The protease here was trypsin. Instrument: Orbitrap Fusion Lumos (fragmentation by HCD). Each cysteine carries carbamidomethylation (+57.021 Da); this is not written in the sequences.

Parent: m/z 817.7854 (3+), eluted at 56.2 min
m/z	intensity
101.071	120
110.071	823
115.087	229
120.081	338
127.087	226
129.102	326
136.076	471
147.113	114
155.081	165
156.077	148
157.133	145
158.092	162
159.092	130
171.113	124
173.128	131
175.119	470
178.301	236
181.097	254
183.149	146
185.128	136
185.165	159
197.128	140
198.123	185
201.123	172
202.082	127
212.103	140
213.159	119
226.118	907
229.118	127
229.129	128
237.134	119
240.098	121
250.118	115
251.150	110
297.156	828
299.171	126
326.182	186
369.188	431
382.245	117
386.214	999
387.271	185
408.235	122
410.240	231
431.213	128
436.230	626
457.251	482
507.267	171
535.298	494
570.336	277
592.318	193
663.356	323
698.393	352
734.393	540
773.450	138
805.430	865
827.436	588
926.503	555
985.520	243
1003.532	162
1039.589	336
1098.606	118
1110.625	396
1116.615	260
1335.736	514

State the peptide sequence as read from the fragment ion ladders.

Precursor (3+) at m/z 817.7854: neutral mass 2450.334 Da.

y-ion ladder, read starting at the C-terminus, from H2O plus a proton (19.018):
y1 175.119: +156.101 = R
y 386.214: +211.095 = a gap that could be N + P
y 457.251: +71.037 = A
y 570.336: +113.085 = L/I
y 698.393: +128.057 = Q
y 827.436: +129.043 = E
y 926.503: +99.067 = V
y 1039.589: +113.086 = L/I
y 1110.625: +71.036 = A
y 1335.736: +225.111 = a gap that could be P + Q
MH+ - last y ion: 1115.61 = a gap of unknown composition

b ions in order from the N-terminus, measured from a proton (1.007):
b 299.171: +298.164 = a gap of unknown composition
b 436.230: +137.059 = H
b 535.298: +99.068 = V
b 592.318: +57.020 = G
b 663.356: +71.038 = A
b 734.393: +71.037 = A
b 805.430: +71.037 = A
b 1003.532: +198.102 = a gap that could be P + T
b 1116.615: +113.083 = L/I

Reading, N- to C-terminus: {298.164}HVGAAA{198.102}L{225.111}ALVEQLA{211.095}R (unresolved stretches are given as masses). Leu and Ile weigh the same, so both are written L.

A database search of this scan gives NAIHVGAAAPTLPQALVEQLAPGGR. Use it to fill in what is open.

298.164 = NAI (calculated 298.164)
198.102 = PT (calculated 198.100)
225.111 = PQ (calculated 225.111)
211.095 = PGG (calculated 211.096)
Calculated mass 2450.339 Da; observed 2450.334 Da.

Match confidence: 99%
Fragment matches: 386.214 (y4) | 226.118 (int. PQ) | 805.430 (b9) | 297.156 (int. PQA) | 110.071 (Imm-H) | 436.230 (b4) | 827.436 (y8) | 926.503 (y9) | 734.393 (b8) | 1335.736 (y13) | 535.298 (b5) | 457.251 (y5) | 175.119 (y1) | 369.188 (y4-NH3) | 1110.625 (y11) | 698.393 (y7) | 1039.589 (y10) | 663.356 (b7) | 570.336 (y6) | 1116.615 (b12) | 985.520 (b11-H2O) | 410.240 (int. LPQA) | 127.087 (int. PG-CO) | 592.318 (b6) | 198.123 (int. PQ-CO) | 201.123 (int. VE-CO) | 155.081 (int. PG) | 1003.532 (b11) | 158.092 (a2) | 185.165 (int. LV-CO) | 157.133 (int. AI-CO) | 212.103 (int. PGG) | 185.128 (int. AI) | 229.129 (y5^2) | 229.118 (int. VE) | 299.171 (b3) | 408.235 (a4) | 101.071 (Imm-Q) | 213.159 (int. LV) | 237.134 (int. HV) | 1098.606 (b12-H2O) | 251.150 (int. IH)